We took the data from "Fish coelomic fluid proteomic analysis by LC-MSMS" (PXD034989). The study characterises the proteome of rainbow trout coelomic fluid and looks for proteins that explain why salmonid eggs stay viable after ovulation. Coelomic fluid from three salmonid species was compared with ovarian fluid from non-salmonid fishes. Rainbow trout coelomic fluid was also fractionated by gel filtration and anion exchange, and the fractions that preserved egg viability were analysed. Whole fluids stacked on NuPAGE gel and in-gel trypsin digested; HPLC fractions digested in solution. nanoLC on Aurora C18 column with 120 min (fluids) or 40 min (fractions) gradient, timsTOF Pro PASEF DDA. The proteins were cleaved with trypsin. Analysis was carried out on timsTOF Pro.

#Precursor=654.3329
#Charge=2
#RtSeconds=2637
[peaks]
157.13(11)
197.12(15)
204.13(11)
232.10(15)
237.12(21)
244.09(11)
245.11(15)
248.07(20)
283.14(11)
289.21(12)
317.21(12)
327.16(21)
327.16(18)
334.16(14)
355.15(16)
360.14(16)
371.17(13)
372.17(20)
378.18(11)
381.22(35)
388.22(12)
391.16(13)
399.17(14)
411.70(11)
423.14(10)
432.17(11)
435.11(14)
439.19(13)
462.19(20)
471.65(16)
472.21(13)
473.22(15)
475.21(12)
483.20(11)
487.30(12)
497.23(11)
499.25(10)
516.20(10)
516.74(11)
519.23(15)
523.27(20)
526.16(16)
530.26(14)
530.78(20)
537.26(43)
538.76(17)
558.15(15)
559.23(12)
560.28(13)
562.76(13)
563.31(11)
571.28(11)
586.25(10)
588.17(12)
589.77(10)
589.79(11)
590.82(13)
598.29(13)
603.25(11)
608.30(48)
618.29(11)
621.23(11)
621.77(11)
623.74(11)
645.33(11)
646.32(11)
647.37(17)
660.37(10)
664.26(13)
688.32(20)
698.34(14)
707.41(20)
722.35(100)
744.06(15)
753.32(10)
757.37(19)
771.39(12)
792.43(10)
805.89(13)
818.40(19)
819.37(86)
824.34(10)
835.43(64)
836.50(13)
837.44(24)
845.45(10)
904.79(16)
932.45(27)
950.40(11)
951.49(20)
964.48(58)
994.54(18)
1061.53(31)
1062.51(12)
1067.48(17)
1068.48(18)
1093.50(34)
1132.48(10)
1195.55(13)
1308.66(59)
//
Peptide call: LTEELNAFNEK
P(correct): 90%
Precursor mass error: +8.2 ppm; Explained intensity: 25%; Neutral mass: 1306.651 Da
Peak labels: 360.14 internal-TEE, 372.17 internal-EEL, 473.22 b4, 537.26 y4, 538.76 y9-17(2+), 608.30 y5, 722.35 y6, 771.39 b7, 818.40 y7-17, 835.43 y7, 964.48 y8, 1093.50 y9